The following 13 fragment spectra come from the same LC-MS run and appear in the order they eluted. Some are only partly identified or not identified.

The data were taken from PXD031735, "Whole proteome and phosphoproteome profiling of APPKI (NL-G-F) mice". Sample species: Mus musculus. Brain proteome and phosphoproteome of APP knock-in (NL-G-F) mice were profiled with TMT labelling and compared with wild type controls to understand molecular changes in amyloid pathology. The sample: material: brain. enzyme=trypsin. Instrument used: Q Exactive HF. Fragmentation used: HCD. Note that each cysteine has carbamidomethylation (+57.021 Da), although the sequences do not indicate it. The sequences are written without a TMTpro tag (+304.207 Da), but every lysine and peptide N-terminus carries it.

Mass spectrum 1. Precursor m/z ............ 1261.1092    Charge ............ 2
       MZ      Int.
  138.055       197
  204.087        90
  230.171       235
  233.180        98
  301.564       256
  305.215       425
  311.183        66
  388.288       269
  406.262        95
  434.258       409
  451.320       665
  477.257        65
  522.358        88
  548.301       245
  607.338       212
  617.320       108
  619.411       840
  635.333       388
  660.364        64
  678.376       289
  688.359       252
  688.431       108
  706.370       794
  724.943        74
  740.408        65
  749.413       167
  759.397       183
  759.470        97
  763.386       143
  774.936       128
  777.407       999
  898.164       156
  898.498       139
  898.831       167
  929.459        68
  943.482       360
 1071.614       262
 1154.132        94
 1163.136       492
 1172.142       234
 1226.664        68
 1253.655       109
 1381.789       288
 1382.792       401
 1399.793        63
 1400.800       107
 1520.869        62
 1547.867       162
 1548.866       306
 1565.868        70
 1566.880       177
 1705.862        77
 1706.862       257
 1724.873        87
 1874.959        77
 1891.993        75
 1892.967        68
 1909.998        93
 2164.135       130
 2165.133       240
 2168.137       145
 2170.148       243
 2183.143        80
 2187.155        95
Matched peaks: 451.32 [y(1)]; 522.36 [y(2)]; 619.41 [y(3)]; 434.26 [b(1)]; 548.30 [b(2)]; 635.33 [b(3)]; 706.37 [b(4)]; 777.41 [b(5)]; 688.43 [y(4)-98]; 759.47 [y(5)-98]; 1071.61 [y(8)-98]; 1381.79 [y(11)-98]; 1874.96 [y(16)-98]; 617.32 [b(3)-18]; 688.36 [b(4)-18]; 759.40 [b(5)-18]; 943.48 [b(7)-98]; 1253.66 [b(10)-98]; 406.26 [a(1)]; 607.34 [a(3)]; 678.38 [a(4)]; 749.41 [a(5)]; 311.18 [internal PGR]; 305.22 [cleaved tag]; 1382.79 [y(11)-98+i]
Proposed peptide: ENSAAPS[Phospho]PGRPQSAS[Phospho]PAK selected as M+1
Est. probability: 95%
Calculated monoisotopic mass: 2519.2068 Da | Matched intensity: 58% | Cleavages seen: 8 of 17 | Organism: Mus musculus | Observed mass: 2520.204 Da (M+1 peak)

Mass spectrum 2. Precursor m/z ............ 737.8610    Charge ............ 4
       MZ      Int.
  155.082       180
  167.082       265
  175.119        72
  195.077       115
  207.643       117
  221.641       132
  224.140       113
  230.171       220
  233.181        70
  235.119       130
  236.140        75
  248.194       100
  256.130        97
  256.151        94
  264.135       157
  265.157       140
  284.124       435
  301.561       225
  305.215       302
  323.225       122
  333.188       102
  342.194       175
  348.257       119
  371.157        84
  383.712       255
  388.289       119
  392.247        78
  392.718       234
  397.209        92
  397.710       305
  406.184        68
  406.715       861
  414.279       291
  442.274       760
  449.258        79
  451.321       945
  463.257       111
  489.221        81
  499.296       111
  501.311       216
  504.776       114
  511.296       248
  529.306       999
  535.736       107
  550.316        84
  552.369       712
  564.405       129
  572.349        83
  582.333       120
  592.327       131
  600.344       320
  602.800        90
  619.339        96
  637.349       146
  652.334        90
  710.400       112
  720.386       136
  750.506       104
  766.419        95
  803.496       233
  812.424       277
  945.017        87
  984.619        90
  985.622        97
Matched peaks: 451.32 [y(1)]; 552.37 [y(2)]; 442.27 [b(1)]; 221.64 [b(1)^2]; 529.31 [b(2)]; 265.16 [b(2)^2]; 342.19 [b(4)^2]; 812.42 [b(5)]; 406.72 [b(5)^2]; 463.26 [b(6)^2]; 511.30 [b(2)-18]; 256.15 [b(2)-18^2]; 333.19 [b(4)-18^2]; 397.71 [b(5)-18^2]; 504.78 [b(7)-98^2]; 414.28 [a(1)]; 501.31 [a(2)]; 155.08 [internal PG]; 284.12 [internal PGE]; 371.16 [internal SPGE]; 397.21 [internal PGEI]; 305.22 [cleaved tag]
Proposed peptide: HSPGEIT[Phospho]GPGGHFM[Oxidation]TSDSSLTK selected as M+1
Est. probability: 60%
Alternatives: HSPGEITGPGGHFM[Oxidation]TS[Phospho]DSSLTK selected as M+1 (10%); HSPGEITGPGGHFM[Oxidation]TSDS[Phospho]SLTK selected as M+1 (5%); HSPGEITGPGGHFM[Oxidation]T[Phospho]SDSSLTK selected as M+1 (5%)
Organism: Mus musculus | Observed mass: 2947.415 Da (M+1 peak)

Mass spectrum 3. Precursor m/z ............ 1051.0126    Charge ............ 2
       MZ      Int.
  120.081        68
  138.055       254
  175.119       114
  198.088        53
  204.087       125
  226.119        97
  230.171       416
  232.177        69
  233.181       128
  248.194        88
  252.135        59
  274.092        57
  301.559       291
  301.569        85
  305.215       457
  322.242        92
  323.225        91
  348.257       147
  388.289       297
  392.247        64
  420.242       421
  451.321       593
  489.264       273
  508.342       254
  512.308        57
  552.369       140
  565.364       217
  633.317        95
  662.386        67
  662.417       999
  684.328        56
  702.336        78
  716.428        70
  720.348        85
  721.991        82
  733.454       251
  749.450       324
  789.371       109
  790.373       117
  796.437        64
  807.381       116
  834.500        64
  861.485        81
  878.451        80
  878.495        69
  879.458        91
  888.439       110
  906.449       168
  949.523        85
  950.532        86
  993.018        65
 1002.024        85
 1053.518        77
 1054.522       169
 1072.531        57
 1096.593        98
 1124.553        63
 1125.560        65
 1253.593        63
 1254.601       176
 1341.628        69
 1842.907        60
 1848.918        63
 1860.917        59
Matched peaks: 451.32 [y(1)]; 508.34 [y(2)]; 565.36 [y(3)]; 662.42 [y(4)]; 749.45 [y(5)]; 878.50 [y(6)]; 949.52 [y(7)]; 1096.59 [y(8)]; 420.24 [b(1)]; 489.26 [b(2)-98]; 633.32 [b(4)-98]; 720.35 [b(5)-98]; 807.38 [b(6)-98]; 906.45 [b(7)-98]; 1053.52 [b(8)-98]; 1124.55 [b(9)-98]; 1253.59 [b(10)-98]; 392.25 [a(1)]; 120.08 [imm F]; 305.22 [cleaved tag]; 950.53 [y(7)+i]; 1054.52 [b(8)-98+i]; 1125.56 [b(9)-98+i]; 1254.60 [b(10)-98+i]
Proposed peptide: DS[Phospho]GSSSVFAESPGGK selected as M+1
Est. probability: 40%
Alternatives: DSGS[Phospho]SSVFAESPGGK selected as M+1 (30%); DSGSS[Phospho]SVFAESPGGK selected as M+1 (20%); DSGSSS[Phospho]VFAESPGGK selected as M+1 (10%)
Organism: Mus musculus | Observed mass: 2100.011 Da (M+1 peak)

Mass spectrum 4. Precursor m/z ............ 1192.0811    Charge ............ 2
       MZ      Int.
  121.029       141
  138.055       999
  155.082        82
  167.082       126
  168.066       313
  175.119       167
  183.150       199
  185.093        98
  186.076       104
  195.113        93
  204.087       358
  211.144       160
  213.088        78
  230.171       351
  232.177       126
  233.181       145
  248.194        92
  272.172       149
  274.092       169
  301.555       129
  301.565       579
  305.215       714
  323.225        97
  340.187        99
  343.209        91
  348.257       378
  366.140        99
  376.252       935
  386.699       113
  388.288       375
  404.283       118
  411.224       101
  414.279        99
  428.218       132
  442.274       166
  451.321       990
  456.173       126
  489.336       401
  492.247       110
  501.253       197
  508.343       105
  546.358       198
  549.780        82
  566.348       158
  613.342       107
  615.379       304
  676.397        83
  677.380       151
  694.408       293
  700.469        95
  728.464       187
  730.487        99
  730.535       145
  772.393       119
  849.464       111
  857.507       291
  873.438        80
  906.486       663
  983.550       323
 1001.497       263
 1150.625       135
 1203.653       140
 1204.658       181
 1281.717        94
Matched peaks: 451.32 [y(1)]; 566.35 [y(2)]; 694.41 [y(3)]; 906.49 [y(5)]; 1203.65 [y(8)]; 376.25 [b(1)]; 489.34 [b(2)]; 546.36 [b(3)]; 676.40 [y(3)-18]; 677.38 [y(3)-17]; 615.38 [b(4)-98]; 728.46 [b(5)-98]; 857.51 [b(6)-98]; 348.26 [a(1)]; 456.17 [internal PDQD]; 305.22 [cleaved tag]; 1204.66 [y(8)+i]
Proposed peptide: ALGS[Phospho]LEGS[Phospho]PSLPDQDK selected as M+1
Est. probability: 90%
Calculated monoisotopic mass: 2381.1414 Da | Matched intensity: 43% | Cleavages seen: 8 of 15 | Organism: Mus musculus | Observed mass: 2382.148 Da (M+1 peak)

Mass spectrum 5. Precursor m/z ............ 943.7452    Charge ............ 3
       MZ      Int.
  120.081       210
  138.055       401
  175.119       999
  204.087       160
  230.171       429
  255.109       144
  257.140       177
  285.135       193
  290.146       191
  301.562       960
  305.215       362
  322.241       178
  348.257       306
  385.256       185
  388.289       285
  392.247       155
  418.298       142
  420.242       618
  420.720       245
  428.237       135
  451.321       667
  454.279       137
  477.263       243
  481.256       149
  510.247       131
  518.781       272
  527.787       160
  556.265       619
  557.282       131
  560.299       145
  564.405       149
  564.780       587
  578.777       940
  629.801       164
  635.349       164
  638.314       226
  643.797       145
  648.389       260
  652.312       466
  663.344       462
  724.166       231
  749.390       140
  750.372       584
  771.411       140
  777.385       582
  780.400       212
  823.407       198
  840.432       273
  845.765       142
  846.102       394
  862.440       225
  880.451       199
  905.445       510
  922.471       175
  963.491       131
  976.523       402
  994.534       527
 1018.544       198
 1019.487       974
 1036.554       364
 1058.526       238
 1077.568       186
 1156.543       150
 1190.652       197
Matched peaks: 175.12 [y(1)]; 290.15 [y(2)]; 420.24 [b(1)]; 477.26 [b(2)]; 663.34 [b(3)]; 777.39 [b(4)]; 905.45 [b(5)]; 1019.49 [b(6)]; 1156.54 [b(7)]; 578.78 [b(7)^2]; 652.31 [b(8)^2]; 428.24 [y(3)-18]; 557.28 [y(4)-18]; 771.41 [y(6)-98]; 643.80 [b(8)-17^2]; 750.37 [b(10)-98^2]; 392.25 [a(1)]; 635.35 [a(3)]; 749.39 [a(4)]; 120.08 [imm F]; 305.22 [cleaved tag]
Proposed peptide: DGWNQNHFIT[Phospho]PVS[Phospho]T[Phospho]LERDR
Est. probability: 95%
Calculated monoisotopic mass: 2828.2046 Da | Matched intensity: 41% | Cleavages seen: 10 of 18 | Organism: Mus musculus | Observed mass: 2828.214 Da

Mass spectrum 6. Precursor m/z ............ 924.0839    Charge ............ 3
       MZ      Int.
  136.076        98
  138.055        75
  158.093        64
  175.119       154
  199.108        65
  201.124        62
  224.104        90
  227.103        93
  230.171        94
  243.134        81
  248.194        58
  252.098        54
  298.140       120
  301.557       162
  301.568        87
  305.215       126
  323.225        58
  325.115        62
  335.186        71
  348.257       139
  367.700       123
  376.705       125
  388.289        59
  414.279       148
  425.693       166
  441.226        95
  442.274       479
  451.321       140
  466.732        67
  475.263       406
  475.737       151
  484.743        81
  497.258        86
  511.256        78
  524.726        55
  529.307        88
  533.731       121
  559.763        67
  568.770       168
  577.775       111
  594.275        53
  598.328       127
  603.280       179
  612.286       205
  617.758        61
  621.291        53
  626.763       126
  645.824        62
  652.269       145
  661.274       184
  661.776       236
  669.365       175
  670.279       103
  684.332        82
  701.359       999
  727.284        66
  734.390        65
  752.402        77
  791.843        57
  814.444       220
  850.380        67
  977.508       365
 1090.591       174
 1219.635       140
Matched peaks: 175.12 [y(1)]; 475.26 [y(4)]; 701.36 [y(6)]; 814.44 [y(7)]; 977.51 [y(8)]; 1090.59 [y(9)]; 1219.64 [y(10)]; 442.27 [b(1)]; 529.31 [b(2)]; 158.09 [y(1)-17]; 684.33 [y(6)-17]; 598.33 [b(3)-98]; 669.37 [b(4)-98]; 335.19 [b(4)-98^2]; 850.38 [b(5)-98]; 425.69 [b(5)-98^2]; 533.73 [b(7)-98^2]; 626.76 [b(9)-98^2]; 670.28 [b(10)-98^2]; 414.28 [a(1)]; 199.11 [internal PE-28]; 201.12 [internal SI]; 227.10 [internal PE]; 243.13 [internal IE]; 298.14 [internal PEA]; 136.08 [imm Y]; 305.22 [cleaved tag]
Proposed peptide: HSS[Phospho]AT[Phospho]ESADSIEIYIPEAQTR selected as M+1
Est. probability: 90%
Alternatives: HSS[Phospho]ATES[Phospho]ADSIEIYIPEAQTR selected as M+1 (5%)
Calculated monoisotopic mass: 2768.2268 Da | Matched intensity: 57% | Cleavages seen: 9 of 20 | Organism: Mus musculus | Observed mass: 2769.230 Da (M+1 peak)

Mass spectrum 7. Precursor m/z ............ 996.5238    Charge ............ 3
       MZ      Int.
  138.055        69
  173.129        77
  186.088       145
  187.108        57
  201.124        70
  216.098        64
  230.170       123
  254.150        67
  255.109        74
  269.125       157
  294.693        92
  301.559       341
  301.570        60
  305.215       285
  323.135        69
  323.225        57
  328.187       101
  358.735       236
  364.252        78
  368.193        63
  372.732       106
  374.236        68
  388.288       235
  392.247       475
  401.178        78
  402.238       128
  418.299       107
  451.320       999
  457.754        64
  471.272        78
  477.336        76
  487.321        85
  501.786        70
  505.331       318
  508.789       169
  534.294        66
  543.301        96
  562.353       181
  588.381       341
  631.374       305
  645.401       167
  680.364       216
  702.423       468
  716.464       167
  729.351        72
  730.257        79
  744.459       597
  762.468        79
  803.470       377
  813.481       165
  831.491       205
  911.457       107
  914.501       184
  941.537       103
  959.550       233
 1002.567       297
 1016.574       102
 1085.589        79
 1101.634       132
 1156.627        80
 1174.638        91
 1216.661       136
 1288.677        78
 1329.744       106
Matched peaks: 451.32 [y(1)]; 588.38 [y(2)]; 294.69 [y(2)^2]; 645.40 [y(3)]; 702.42 [y(4)]; 803.47 [y(5)]; 402.24 [y(5)^2]; 1002.57 [y(7)]; 501.79 [y(7)^2]; 1101.63 [y(8)]; 1216.66 [y(9)]; 1329.74 [y(10)]; 392.25 [b(1)]; 505.33 [b(2)]; 562.35 [b(3)]; 729.35 [b(4)]; 914.50 [y(6)-17]; 457.75 [y(6)-17^2]; 487.32 [b(2)-18]; 631.37 [b(4)-98]; 744.46 [b(5)-98]; 831.49 [b(6)-98]; 911.46 [b(6)-18]; 959.55 [b(7)-98]; 1016.57 [b(8)-98]; 1174.64 [b(10)-98]; 1288.68 [b(11)-98]; 364.25 [a(1)]; 477.34 [a(2)]; 173.13 [internal LS-28]; 186.09 [internal QG]; 201.12 [internal LS]; 216.10 [internal SQ]; 328.19 [internal VLD]; 305.22 [cleaved tag]
Proposed peptide: SLGS[Phospho]LSQGSANATVLDVAQTGGHK selected as M+1
Est. probability: 80%
Alternatives: SLGSLS[Phospho]QGSANATVLDVAQTGGHK selected as M+1 (15%)
Organism: Mus musculus | Observed mass: 2986.550 Da (M+1 peak)

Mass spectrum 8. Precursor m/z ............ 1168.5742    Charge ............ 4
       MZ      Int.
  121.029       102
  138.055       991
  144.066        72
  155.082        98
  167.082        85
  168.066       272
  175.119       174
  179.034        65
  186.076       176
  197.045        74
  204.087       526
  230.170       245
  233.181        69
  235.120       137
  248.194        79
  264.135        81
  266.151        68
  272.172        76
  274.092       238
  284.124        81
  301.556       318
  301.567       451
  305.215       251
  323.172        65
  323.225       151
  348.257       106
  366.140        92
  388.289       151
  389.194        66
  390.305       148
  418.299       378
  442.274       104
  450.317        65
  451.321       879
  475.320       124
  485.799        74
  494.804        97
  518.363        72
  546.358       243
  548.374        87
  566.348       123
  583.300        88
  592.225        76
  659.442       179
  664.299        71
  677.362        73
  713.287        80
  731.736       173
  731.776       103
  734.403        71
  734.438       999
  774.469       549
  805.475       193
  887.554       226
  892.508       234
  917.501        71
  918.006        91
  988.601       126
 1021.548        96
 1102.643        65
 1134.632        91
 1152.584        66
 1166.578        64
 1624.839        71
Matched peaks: 451.32 [y(1)]; 566.35 [y(2)]; 734.44 [y(4)]; 805.48 [y(5)]; 892.51 [y(6)]; 1021.55 [y(7)]; 1134.63 [y(8)]; 917.50 [y(15)^2]; 418.30 [b(1)]; 475.32 [b(2)]; 546.36 [b(3)]; 659.44 [b(4)]; 774.47 [b(5)]; 887.55 [b(6)]; 988.60 [b(7)]; 1102.64 [b(8)]; 1624.84 [b(14)]; 1166.58 [b(21)-98^2]; 390.31 [a(1)]; 518.36 [a(3)]; 235.12 [internal PH]; 284.12 [internal PAD]; 305.22 [cleaved tag]; 918.01 [y(15)^2+i]
Proposed peptide: IGALDLTNSSSSSSPTTTTHS[Phospho]PAAS[Phospho]PPPHTAVLESAPADK selected as M+2
Est. probability: 25%
Alternatives: IGALDLTNSSSSSSPT[Phospho]TTTHSPAAS[Phospho]PPPHTAVLESAPADK selected as M+2 (5%); IGALDLTNSSSSSSPTTTT[Phospho]HSPAAS[Phospho]PPPHTAVLESAPADK selected as M+2 (5%); IGALDLTNSSSSSSPTT[Phospho]TTHSPAAS[Phospho]PPPHTAVLESAPADK selected as M+2 (5%)
Observed mass: 4670.268 Da (M+2 peak)

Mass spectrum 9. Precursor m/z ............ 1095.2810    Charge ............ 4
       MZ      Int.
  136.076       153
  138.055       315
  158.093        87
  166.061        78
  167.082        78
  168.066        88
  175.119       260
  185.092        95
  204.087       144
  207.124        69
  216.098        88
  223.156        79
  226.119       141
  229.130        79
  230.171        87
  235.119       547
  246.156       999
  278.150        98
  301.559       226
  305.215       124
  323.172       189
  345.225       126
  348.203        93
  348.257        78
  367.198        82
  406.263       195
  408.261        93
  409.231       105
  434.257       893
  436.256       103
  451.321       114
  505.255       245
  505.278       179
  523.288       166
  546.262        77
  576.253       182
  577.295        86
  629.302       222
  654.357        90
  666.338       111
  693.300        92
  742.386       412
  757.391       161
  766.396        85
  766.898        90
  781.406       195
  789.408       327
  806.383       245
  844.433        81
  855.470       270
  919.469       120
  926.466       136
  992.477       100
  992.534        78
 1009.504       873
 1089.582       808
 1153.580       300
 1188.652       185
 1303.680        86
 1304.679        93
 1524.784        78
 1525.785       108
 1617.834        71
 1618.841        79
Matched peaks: 175.12 [y(1)]; 246.16 [y(2)]; 546.26 [y(5)]; 693.30 [y(6)]; 806.38 [y(7)]; 919.47 [y(8)]; 1153.58 [y(10)]; 577.30 [y(10)^2]; 434.26 [b(1)]; 789.41 [b(5)]; 926.47 [b(6)]; 158.09 [y(1)-17]; 229.13 [y(2)-17]; 629.30 [y(6)-64]; 742.39 [y(7)-64]; 855.47 [y(8)-64]; 992.53 [y(9)-64]; 1089.58 [y(10)-64]; 1188.65 [y(11)-64]; 1303.68 [y(12)-64]; 1617.83 [y(16)-64]; 1009.50 [b(7)-98]; 505.26 [b(7)-98^2]; 666.34 [b(10)-98^2]; 766.40 [b(12)-98^2]; 406.26 [a(1)]; 167.08 [internal PS-18]; 185.09 [internal PS]; 207.12 [internal PH-28]; 216.10 [internal SQ]; 226.12 [internal PQ]; 235.12 [internal PH]; 323.17 [internal PPQ]; 348.20 [internal PHI]; 436.26 [internal PPQL]; 523.29 [internal PPQLS]; 136.08 [imm Y]; 305.22 [cleaved tag]; 766.90 [b(12)-98^2+i]; 1304.68 [y(12)-64+i]; 1618.84 [y(16)-64+i]
Proposed peptide: EPSGNHT[Phospho]PPQLSPSLSQSTYTTGGSLDVPHIIM[Oxidation]QGDAR selected as M+2
Est. probability: 90%
Calculated monoisotopic mass: 4375.0752 Da | Matched intensity: 77% | Cleavages seen: 10 of 37 | Organism: Mus musculus | Observed mass: 4377.095 Da (M+2 peak)

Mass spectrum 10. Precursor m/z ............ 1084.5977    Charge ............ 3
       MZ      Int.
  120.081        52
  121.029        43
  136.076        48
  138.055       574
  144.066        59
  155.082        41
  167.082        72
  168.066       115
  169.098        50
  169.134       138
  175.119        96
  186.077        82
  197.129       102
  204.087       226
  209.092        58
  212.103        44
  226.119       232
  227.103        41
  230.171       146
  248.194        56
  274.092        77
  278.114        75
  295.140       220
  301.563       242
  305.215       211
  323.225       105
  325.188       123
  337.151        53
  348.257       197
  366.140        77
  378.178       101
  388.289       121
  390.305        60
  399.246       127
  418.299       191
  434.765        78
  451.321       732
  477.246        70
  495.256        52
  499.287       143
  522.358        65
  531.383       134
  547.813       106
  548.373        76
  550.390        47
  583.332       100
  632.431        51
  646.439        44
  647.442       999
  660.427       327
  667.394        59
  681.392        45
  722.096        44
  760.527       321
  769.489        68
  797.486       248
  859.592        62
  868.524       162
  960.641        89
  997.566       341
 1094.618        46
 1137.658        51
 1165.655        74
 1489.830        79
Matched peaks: 451.32 [y(1)]; 550.39 [y(2)]; 647.44 [y(3)]; 760.53 [y(4)]; 859.59 [y(5)]; 960.64 [y(6)]; 418.30 [b(1)]; 531.38 [b(2)]; 660.43 [b(3)]; 797.49 [b(4)]; 399.25 [b(4)^2]; 868.52 [b(5)]; 434.77 [b(5)^2]; 997.57 [b(6)]; 499.29 [b(6)^2]; 1094.62 [b(7)]; 547.81 [b(7)^2]; 1165.66 [b(8)]; 583.33 [b(8)^2]; 681.39 [b(10)^2]; 1489.83 [b(11)]; 390.31 [a(1)]; 632.43 [a(3)]; 769.49 [a(4)]; 1137.66 [a(8)]; 169.10 [internal PA]; 169.13 [internal PV-28]; 197.13 [internal PV]; 209.09 [internal EP-18]; 226.12 [internal QP]; 227.10 [internal EP]; 325.19 [internal PVQ]; 305.22 [cleaved tag]
Proposed peptide: LLEHAEPAPVQPQPSS[Phospho]PQTVLPVK selected as M+1
Est. probability: 70%
Alternatives: LLEHAEPAPVQPQPS[Phospho]SPQTVLPVK selected as M+1 (25%)
Organism: Mus musculus | Observed mass: 3250.771 Da (M+1 peak)

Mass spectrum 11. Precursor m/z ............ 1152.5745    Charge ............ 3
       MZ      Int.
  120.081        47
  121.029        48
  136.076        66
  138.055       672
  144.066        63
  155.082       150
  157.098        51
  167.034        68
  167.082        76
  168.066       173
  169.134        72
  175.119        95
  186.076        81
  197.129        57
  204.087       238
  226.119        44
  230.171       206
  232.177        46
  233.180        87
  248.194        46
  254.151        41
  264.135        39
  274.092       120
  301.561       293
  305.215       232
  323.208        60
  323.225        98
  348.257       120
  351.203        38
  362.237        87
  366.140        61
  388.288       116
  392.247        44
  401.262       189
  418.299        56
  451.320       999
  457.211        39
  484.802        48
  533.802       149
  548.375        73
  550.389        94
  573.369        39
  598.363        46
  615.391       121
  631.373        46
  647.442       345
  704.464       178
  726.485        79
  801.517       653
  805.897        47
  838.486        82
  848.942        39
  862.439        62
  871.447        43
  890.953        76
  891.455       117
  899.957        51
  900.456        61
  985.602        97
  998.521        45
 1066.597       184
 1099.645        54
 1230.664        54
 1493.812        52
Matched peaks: 451.32 [y(1)]; 550.39 [y(2)]; 647.44 [y(3)]; 704.46 [y(4)]; 801.52 [y(5)]; 401.26 [y(5)^2]; 985.60 [y(7)]; 1099.65 [y(9)]; 362.24 [b(1)]; 615.39 [b(3)]; 598.36 [b(3)-17]; 838.49 [b(6)-98]; 1066.60 [b(8)-98]; 533.80 [b(8)-98^2]; 155.08 [internal PG]; 169.13 [internal PV-28]; 197.13 [internal PV]; 254.15 [internal GPV]; 351.20 [internal PGPV]; 120.08 [imm F]; 136.08 [imm Y]; 305.22 [cleaved tag]
Proposed peptide: GPRPGS[Phospho]LDYSSGEGLGLT[Phospho]FGGPSPGPVK selected as M+1
Est. probability: 40%
Alternatives: GPRPGS[Phospho]LDYSS[Phospho]GEGLGLTFGGPSPGPVK selected as M+1 (15%); GPRPGS[Phospho]LDYS[Phospho]SGEGLGLTFGGPSPGPVK selected as M+1 (15%); GPRPGS[Phospho]LDY[Phospho]SSGEGLGLTFGGPSPGPVK selected as M+1 (10%)
Organism: Mus musculus | Observed mass: 3454.702 Da (M+1 peak)

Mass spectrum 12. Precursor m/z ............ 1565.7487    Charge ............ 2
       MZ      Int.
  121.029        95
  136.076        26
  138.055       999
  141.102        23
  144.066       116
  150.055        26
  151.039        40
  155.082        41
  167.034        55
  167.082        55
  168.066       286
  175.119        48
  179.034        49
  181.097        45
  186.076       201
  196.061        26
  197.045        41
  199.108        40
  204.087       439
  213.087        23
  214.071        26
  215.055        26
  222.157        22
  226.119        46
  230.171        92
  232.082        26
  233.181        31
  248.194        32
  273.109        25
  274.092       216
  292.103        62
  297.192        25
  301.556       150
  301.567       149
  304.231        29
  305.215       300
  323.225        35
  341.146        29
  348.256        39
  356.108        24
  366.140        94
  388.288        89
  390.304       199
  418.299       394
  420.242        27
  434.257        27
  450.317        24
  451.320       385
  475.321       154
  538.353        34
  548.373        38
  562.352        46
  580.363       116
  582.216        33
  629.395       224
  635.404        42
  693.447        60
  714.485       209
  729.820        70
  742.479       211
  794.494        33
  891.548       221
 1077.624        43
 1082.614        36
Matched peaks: 451.32 [y(1)]; 580.36 [y(2)]; 693.45 [y(3)]; 794.49 [y(4)]; 891.55 [y(5)]; 1077.62 [y(6)]; 418.30 [b(1)]; 475.32 [b(2)]; 629.40 [b(4)]; 742.48 [b(5)]; 1082.61 [b(8)]; 562.35 [y(2)-18]; 390.30 [a(1)]; 714.49 [a(5)]; 341.15 [internal PQD]; 305.22 [cleaved tag]
Proposed peptide: LGPGLPQDGS[Phospho]DEEDEEWPTLEK selected as M+1
Est. probability: 99%
Calculated monoisotopic mass: 3128.4724 Da | Matched intensity: 39% | Cleavages seen: 11 of 21 | Organism: Mus musculus | Observed mass: 3129.483 Da (M+1 peak)

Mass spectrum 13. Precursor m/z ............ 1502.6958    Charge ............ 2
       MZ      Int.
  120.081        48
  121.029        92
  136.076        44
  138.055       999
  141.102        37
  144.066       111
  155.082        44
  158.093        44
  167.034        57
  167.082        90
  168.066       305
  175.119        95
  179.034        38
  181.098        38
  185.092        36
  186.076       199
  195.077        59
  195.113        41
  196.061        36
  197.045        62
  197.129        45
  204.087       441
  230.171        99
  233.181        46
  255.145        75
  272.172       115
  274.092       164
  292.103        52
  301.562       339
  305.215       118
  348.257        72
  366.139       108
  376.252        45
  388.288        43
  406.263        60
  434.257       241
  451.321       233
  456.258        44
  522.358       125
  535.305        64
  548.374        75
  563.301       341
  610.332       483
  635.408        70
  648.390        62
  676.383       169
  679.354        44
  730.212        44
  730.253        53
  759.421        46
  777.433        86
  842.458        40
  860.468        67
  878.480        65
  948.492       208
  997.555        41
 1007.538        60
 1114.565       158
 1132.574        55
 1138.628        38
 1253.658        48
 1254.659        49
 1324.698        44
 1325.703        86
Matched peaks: 175.12 [y(1)]; 272.17 [y(2)]; 456.26 [y(4)]; 610.33 [y(6)]; 434.26 [b(1)]; 563.30 [b(2)]; 676.38 [b(3)]; 777.43 [b(4)]; 878.48 [b(5)]; 1138.63 [b(7)]; 1253.66 [b(8)]; 158.09 [y(1)-17]; 255.15 [y(2)-17]; 679.35 [y(7)-98]; 948.49 [y(10)-98]; 1132.57 [y(12)-98]; 759.42 [b(4)-18]; 860.47 [b(5)-18]; 1007.54 [b(6)-18]; 406.26 [a(1)]; 535.31 [a(2)]; 648.39 [a(3)]; 120.08 [imm F]; 305.22 [cleaved tag]; 1254.66 [b(8)+i]
Proposed peptide: EEITTFIDET[Phospho]PLPSPTAS[Phospho]PGPSPR selected as M+1
Est. probability: 85%
Calculated monoisotopic mass: 3002.3888 Da | Matched intensity: 37% | Cleavages seen: 11 of 23 | Organism: Mus musculus | Observed mass: 3003.377 Da (M+1 peak)